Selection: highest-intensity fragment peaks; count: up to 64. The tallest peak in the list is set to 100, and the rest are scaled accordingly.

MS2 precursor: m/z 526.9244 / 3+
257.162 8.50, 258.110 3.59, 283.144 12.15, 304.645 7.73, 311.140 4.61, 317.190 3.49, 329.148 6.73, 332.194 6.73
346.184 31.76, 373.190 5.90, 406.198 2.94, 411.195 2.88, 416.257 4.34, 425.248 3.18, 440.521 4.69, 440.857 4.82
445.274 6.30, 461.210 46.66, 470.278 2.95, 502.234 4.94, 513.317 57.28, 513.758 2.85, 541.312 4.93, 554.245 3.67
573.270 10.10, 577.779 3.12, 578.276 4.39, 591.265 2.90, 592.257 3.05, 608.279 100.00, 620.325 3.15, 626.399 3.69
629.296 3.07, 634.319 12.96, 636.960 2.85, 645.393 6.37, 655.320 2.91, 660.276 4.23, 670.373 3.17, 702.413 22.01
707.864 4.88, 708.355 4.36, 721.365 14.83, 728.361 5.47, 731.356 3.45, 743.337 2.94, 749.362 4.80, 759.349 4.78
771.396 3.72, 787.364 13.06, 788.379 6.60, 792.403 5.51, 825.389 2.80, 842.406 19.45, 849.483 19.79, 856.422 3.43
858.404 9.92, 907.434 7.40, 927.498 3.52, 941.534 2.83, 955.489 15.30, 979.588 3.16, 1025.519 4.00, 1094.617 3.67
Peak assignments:
- QE internal, 258.110
- y(5)²⁺, 304.645
- QEA internal, 329.148
- y(3), 346.184
- b(3), 373.190
- y(4), 461.210
- b(4), 502.234
- b(5), 573.270
- y(5), 608.279
- b(6)-NH3, 655.320
- y(6), 721.365
- b(7), 787.364
- y(7), 792.403
- b(8), 858.404
- y(8), 907.434
Possible identities:
  MLQEAVDALFDNGR (0.99)
Modifications: none | Formula: C67H107N19O23S | Matched intensity: 45% | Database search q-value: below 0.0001 | Protein: DNA-directed RNA polymerase subunit beta' (rpoC, Q1D7U2) | Neutral mass: 1577.751 Da | Residues the ladder does not order: M1-Q3, N12-R14

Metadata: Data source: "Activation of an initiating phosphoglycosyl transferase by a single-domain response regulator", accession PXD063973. organism=Myxococcus xanthus DK 1622. The sample was digested using trypsin. The mass spectrometer used was Orbitrap Exploris 480, with HCD as the fragmentation method.